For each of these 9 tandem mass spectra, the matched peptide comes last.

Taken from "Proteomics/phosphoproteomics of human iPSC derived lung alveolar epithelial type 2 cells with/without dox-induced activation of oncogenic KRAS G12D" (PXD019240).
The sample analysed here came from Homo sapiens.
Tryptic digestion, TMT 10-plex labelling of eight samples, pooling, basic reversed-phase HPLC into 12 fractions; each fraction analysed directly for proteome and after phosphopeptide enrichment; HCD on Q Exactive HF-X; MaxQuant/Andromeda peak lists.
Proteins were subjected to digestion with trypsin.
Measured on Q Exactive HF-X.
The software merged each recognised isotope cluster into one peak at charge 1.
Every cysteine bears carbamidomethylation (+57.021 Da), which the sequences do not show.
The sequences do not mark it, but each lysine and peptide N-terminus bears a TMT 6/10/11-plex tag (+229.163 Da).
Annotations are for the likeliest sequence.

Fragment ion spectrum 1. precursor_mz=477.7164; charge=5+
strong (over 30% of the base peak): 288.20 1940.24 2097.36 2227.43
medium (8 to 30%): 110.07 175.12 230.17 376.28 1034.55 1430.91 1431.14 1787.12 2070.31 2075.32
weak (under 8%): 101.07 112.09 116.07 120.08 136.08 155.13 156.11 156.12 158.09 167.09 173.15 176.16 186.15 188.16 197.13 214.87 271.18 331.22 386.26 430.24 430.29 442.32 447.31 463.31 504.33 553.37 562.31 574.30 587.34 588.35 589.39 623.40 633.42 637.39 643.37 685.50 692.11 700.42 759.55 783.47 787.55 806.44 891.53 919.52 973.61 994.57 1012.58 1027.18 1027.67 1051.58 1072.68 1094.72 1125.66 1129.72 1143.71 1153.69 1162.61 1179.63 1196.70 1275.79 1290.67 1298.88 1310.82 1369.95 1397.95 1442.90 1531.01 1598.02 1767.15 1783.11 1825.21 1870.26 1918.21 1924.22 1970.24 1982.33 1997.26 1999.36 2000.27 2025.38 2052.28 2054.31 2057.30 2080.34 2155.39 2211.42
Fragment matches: 175.12 (y_1 +R) | 288.20 (y_2 +L) | 1598.02 (y_10) | 1027.67 (y_12++ +VK) | 331.22 (b_1 +T) | 430.29 (b_2 +V) | 787.55 (b_3 +K) | 1298.88 (b_6 +PGK) | 1397.95 (b_7 +V) | 1982.33 (b_10 +INK) | 2097.36 (b_11 +D) | 158.09 (y_1-NH3) | 271.18 (y_2-NH3) | 2080.34 (b_11-NH3) | 759.55 (a_3) | 1369.95 (a_7) | 587.34 (NKD internal) | 700.42 (INKD internal) | 112.09 (immonium R-NH3) | 230.17 (whole tag)
Likeliest peptide: TVKPGKVINKDLR
Confidence: secure
Modified residues: only the fixed ones
Taxon: Homo sapiens

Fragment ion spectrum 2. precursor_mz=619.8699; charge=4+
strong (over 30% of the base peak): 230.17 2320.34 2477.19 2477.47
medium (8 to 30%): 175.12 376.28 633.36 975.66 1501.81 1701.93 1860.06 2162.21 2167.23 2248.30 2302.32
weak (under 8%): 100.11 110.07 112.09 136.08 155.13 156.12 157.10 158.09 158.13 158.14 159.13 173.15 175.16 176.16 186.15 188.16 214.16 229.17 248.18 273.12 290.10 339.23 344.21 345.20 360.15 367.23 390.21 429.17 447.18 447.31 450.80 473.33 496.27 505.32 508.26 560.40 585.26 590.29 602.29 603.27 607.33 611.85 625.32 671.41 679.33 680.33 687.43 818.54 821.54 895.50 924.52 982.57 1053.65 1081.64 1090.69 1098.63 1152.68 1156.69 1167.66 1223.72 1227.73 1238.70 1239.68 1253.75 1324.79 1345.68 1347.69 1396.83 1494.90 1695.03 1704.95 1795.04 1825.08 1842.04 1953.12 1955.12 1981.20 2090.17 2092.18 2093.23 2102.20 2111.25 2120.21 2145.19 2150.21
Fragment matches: 376.28 (y_1 +K) | 505.32 (y_2 +E) | 975.66 (y_4 +KL) | 1090.69 (y_5 +D) | 1253.75 (y_6 +Y) | 1324.79 (y_7 +A) | 1494.90 (y_9 +VA) | 1981.20 (y_11 +EK) | 367.23 (b_1 +H) | 496.27 (b_2 +E) | 625.32 (b_3 +E) | 982.57 (b_4 +K) | 1081.64 (b_5 +V) | 1152.68 (b_6 +A) | 1223.72 (b_7 +A) | 1501.81 (b_9 +YD) | 1842.04 (b_10-NH3) | 1955.12 (b_11-NH3) | 339.23 (a_1) | 1053.65 (a_5) | 110.07 (immonium H) | 136.08 (immonium Y) | 230.17 (whole tag)
Likeliest peptide: HEEKVAAYDKLEK
Confidence: probable
Modified residues: only the fixed ones
Taxon: Homo sapiens

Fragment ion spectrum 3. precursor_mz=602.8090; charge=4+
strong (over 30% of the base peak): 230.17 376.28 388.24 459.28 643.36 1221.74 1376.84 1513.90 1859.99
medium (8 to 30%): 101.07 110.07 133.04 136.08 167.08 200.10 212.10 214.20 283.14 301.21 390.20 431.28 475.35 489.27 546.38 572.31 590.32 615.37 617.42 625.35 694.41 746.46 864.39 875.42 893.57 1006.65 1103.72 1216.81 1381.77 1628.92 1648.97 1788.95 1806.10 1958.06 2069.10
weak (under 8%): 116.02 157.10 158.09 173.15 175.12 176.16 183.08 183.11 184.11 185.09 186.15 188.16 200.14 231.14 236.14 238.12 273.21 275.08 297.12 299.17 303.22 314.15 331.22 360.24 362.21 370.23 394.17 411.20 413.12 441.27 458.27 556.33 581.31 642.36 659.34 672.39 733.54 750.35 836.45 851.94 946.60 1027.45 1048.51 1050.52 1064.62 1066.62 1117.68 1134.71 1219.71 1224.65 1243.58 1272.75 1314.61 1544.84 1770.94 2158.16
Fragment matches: 376.28 (y_1 +K) | 733.54 (y_2 +K) | 893.57 (y_3 +C) | 1006.65 (y_4 +L) | 1134.71 (y_5 +Q) | 1221.74 (y_6 +S) | 1381.77 (y_7 +C) | 1544.84 (y_8 +Y) | 390.20 (b_1 +C) | 489.27 (b_2 +V) | 590.32 (b_3 +T) | 750.35 (b_4 +C) | 864.39 (b_5 +N) | 1027.45 (b_6 +Y) | 1117.68 (y_5-NH3) | 572.31 (b_3-H2O) | 362.21 (a_1) | 101.07 (immonium Q) | 133.04 (immonium C(cam)) | 136.08 (immonium Y) | 230.17 (whole tag)
Likeliest peptide: CVTCNYCSQLCKK
Confidence: secure
Modified residues: only the fixed ones
Taxon: Homo sapiens

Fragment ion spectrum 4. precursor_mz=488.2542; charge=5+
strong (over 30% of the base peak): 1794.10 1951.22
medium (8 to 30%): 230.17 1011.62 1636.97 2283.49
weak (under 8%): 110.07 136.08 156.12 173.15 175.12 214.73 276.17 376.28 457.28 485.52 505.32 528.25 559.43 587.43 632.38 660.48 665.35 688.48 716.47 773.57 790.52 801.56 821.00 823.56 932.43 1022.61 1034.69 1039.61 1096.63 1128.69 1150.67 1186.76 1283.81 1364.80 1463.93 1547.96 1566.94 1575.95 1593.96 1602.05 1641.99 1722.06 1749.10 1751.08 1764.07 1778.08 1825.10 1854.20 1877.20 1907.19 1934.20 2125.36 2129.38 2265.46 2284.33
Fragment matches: 175.12 (y_1 +R) | 276.17 (y_2 +T) | 528.25 (y_4 +HD) | 932.43 (y_8) | 587.43 (b_1 +K) | 716.47 (b_2 +E) | 1039.61 (b_4 +WH) | 1096.63 (b_5 +G) | 559.43 (a_1) | 688.48 (a_2) | 1011.62 (a_4) | 110.07 (immonium H) | 136.08 (immonium Y) | 230.17 (whole tag)
Likeliest peptide: KEWHGPPSQGPSYHDTR
Confidence: probable
Modified residues: only the fixed ones
Taxon: Homo sapiens

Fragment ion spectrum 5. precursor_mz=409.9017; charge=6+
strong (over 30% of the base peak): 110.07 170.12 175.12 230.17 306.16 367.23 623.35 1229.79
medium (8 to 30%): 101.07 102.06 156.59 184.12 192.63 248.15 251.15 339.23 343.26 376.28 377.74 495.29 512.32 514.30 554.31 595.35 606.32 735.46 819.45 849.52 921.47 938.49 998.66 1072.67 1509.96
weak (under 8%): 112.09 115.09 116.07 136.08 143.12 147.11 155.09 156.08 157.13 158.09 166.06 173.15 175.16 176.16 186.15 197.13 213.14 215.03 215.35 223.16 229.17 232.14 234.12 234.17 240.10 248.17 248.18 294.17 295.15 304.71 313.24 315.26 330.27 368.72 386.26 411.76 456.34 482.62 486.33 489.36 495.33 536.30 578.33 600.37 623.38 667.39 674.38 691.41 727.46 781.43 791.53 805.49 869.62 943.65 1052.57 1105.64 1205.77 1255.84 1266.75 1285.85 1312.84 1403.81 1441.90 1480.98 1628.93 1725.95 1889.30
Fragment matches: 175.12 (y_1 +R) | 156.59 (y_2++ +H) | 213.14 (y_3++ +I) | 554.31 (y_4 +E) | 667.39 (y_5 +L) | 781.43 (y_6 +N) | 1266.75 (y_8 +KQ) | 1403.81 (y_9 +H) | 367.23 (b_1 +H) | 184.12 (b_1++) | 495.29 (b_2 +Q) | 248.15 (b_2++) | 623.35 (b_3 +Q) | 368.72 (b_4++ +L) | 938.49 (b_6 +SD) | 158.09 (y_1-NH3) | 294.17 (y_2-H2O) | 295.15 (y_2-NH3) | 536.30 (y_4-H2O) | 606.32 (b_3-NH3) | 921.47 (b_6-NH3) | 339.23 (a_1) | 595.35 (a_3) | 600.37 (KQN internal) | 623.38 (HKQ internal) | 101.07 (immonium Q) | 102.06 (immonium E) | 110.07 (immonium H) | 112.09 (immonium R-NH3) | 230.17 (whole tag)
Likeliest peptide: HQQLSDLHKQNLEIHR
Confidence: secure
Modified residues: only the fixed ones
Taxon: Homo sapiens

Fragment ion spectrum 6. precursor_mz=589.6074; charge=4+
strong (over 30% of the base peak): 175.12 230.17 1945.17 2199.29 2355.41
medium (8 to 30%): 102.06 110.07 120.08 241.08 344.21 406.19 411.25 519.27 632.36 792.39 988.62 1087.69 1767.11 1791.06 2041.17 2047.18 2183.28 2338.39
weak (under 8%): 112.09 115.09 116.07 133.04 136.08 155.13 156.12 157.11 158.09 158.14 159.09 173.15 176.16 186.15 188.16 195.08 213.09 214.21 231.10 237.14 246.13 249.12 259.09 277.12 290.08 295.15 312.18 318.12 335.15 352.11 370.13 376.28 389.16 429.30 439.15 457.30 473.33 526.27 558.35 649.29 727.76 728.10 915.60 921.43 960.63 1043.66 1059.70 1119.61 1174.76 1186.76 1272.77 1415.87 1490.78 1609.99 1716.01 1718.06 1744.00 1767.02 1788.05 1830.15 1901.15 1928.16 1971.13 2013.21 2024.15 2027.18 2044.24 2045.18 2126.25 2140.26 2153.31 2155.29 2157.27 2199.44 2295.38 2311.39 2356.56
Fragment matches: 175.12 (y_1 +R) | 312.18 (y_2 +H) | 411.25 (y_3 +V) | 526.27 (y_4 +D) | 344.21 (b_1 +N) | 457.30 (b_2 +I) | 558.35 (b_3 +T) | 915.60 (b_4 +K) | 1043.66 (b_5 +Q) | 1272.77 (b_7 +TQ) | 1830.15 (b_10 +SKI) | 1945.17 (b_11 +D) | 2044.24 (b_12 +V) | 157.11 (y_1-H2O) | 158.09 (y_1-NH3) | 295.15 (y_2-NH3) | 1928.16 (b_11-NH3) | 429.30 (a_2) | 2355.41 (p) | 110.07 (immonium H) | 112.09 (immonium R-NH3) | 230.17 (whole tag)
Likeliest peptide: NITKQTQSKIDVHR
Confidence: secure
Modified residues: only the fixed ones

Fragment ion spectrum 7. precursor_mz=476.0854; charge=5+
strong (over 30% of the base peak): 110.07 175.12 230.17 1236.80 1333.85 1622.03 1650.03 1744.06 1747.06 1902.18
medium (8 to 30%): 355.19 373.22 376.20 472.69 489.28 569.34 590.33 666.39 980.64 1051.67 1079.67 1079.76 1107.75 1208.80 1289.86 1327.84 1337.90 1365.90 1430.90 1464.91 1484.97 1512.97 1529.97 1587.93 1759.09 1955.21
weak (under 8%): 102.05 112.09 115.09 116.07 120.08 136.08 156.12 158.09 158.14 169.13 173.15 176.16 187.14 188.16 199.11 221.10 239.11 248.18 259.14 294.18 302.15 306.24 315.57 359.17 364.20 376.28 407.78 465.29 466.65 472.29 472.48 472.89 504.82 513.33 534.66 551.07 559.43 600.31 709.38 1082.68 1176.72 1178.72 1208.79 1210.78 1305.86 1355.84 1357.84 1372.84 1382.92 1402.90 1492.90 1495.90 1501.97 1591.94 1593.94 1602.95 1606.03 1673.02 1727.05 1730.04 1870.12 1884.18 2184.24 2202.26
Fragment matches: 175.12 (y_1 +R) | 376.20 (y_4 +GGS) | 489.28 (y_5 +I) | 590.33 (y_6 +T) | 364.20 (y_7++ +H) | 407.78 (b_4++) | 504.82 (b_6++ +GH) | 1365.90 (b_7 +K) | 1512.97 (b_8 +F) | 1650.03 (b_9 +H) | 158.09 (y_1-NH3) | 302.15 (y_3-NH3) | 359.17 (y_4-NH3) | 709.38 (y_7-H2O) | 355.19 (y_7-H2O++) | 1870.12 (b_11-H2O) | 1337.90 (a_7) | 1484.97 (a_8) | 1622.03 (a_9) | 472.48 (p-H2O^5) | 472.69 (p-NH3^5) | 110.07 (immonium H) | 112.09 (immonium R-NH3) | 120.08 (immonium F) | 230.17 (whole tag) | 472.89 (p-NH3^5 isotope)
Likeliest peptide: GLGKGHKFHHTIGGSR
Confidence: secure
Modified residues: only the fixed ones
Taxon: Homo sapiens

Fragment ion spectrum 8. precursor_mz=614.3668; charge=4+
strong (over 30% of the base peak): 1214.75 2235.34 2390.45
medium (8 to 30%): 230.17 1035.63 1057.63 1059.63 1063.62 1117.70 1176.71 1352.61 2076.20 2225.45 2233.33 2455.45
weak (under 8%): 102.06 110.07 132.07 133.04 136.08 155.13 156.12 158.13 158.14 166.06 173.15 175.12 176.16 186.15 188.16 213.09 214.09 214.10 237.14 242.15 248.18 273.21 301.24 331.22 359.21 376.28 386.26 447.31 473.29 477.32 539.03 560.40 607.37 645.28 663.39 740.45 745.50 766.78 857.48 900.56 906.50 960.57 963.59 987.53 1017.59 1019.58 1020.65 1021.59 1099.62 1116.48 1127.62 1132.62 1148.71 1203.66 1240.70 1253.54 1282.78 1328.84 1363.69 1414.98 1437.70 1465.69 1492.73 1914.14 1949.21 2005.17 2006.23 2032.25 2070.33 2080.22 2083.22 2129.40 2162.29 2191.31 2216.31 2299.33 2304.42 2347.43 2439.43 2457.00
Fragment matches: 376.28 (y_1 +K) | 477.32 (y_2 +T) | 663.39 (y_4 +GE) | 1020.65 (y_5 +K) | 1117.70 (y_6 +P) | 1214.75 (y_7 +P) | 1949.21 (y_11) | 359.21 (b_1 +E) | 1127.62 (b_5) | 1240.70 (b_6 +I) | 2032.25 (y_12-CH4SO) | 900.56 (b_4-CH4SO) | 1063.62 (b_5-CH4SO) | 1176.71 (b_6-CH4SO) | 1914.14 (b_11-CH4SO) | 331.22 (a_1) | 1099.62 (a_5) | 102.06 (immonium E) | 136.08 (immonium Y) | 230.17 (whole tag)
Likeliest peptide: EM[Oxidation]KTYIPPKGETK
Confidence: secure
Modified residues: oxidation on M2
Taxon: Homo sapiens

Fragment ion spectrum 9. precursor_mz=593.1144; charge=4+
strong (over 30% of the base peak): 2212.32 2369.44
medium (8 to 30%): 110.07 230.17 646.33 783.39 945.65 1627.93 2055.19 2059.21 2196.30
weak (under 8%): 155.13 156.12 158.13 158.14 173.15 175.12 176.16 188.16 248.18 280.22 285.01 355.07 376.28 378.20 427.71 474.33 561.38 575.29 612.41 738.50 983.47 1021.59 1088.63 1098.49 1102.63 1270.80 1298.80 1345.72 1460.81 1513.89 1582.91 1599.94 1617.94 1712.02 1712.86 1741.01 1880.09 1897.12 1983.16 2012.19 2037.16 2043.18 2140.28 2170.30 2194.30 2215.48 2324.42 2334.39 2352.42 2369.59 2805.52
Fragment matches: 376.28 (y_1 +K) | 1298.80 (b_5) | 1513.89 (b_7 +TN) | 1627.93 (b_8 +N) | 1741.01 (b_9 +L) | 1897.12 (b_10 +R) | 612.41 (y_3-NH3) | 1880.09 (b_10-NH3) | 1270.80 (a_5) | 1599.94 (a_8) | 2369.44 (p) | 110.07 (immonium H) | 230.17 (whole tag)
Likeliest peptide: KKCGHTNNLRPK
Confidence: probable
Modified residues: only the fixed ones
Taxon: Homo sapiens